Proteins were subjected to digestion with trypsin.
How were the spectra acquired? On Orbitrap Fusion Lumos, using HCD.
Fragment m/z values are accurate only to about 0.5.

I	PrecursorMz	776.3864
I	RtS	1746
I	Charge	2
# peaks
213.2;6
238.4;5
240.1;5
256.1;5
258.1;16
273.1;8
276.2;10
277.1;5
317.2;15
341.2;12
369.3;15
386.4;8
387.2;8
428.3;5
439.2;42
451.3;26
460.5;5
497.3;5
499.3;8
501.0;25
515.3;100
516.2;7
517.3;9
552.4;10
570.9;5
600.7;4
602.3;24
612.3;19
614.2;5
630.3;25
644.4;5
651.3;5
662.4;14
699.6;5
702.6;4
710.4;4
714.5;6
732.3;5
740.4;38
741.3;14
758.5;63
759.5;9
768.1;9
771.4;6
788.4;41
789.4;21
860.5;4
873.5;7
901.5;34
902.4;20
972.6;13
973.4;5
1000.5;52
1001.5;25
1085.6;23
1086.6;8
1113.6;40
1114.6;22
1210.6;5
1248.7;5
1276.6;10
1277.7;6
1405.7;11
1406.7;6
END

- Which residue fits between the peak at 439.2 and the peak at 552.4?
  Gap: 113.2 | Match: leucine or isoleucine (L/I) | Residue mass: 113.1

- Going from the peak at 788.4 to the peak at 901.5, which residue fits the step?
  For a gap of 113.1, the match is leucine or isoleucine (L/I), with residue mass 113.1.

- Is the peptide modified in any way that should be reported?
  Nope.

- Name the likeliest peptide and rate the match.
  - RNDDSAEIVIYEK (prob. 99%)

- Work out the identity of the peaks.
    258.1 y2-H2O
  276.2 y2
  369.3 b3-NH3
  439.2 y3
  451.3 b8++
  501.0 b9++ or b4
  517.3 y9-H2O++
  552.4 y4
  651.3 y5
  771.4 b7-NH3
  788.4 b7
  789.4 b7 M+1
  873.5 a8
  901.5 b8
  902.4 b8 M+1
  1000.5 b9
  1001.5 b9 M+1
  1085.6 a10
  1113.6 b10
  1114.6 b10 M+1
  1248.7 a11
  1276.6 b11
  1277.7 b11 M+1
  1405.7 b12
  1406.7 b12 M+1

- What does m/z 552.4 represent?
  m/z 552.4 = y4; the last 4 residues (IYEK), charge 1+.